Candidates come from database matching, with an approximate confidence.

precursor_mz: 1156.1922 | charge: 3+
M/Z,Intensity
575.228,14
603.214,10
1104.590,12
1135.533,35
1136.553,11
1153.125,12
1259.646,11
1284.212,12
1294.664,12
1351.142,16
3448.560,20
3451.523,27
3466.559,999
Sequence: (+26)-M(ox)EWNYDAQVNAQQWADKC(cam)TFSHSPIELR (35%); none of these (65%)
Neutral mass: 3465.555 Da
Fragment ions:
* 575.228 = a4
* 603.214 = b4
* 1135.533 = y19-18(2+)
* 1351.142 = y23(2+)
* 3466.559 = precursor

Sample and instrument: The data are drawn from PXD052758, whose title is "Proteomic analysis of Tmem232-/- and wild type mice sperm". The sample was prepared from Mus musculus. Experimental condition: material: sperm from caudal epididymis; time: 8 weeks old; multiplexed genotypes: Tmem232 knockout and wild type. The digest was prepared with trypsin. The instrument was timsTOF Pro. Note that fragments of known charge are reported as if singly charged.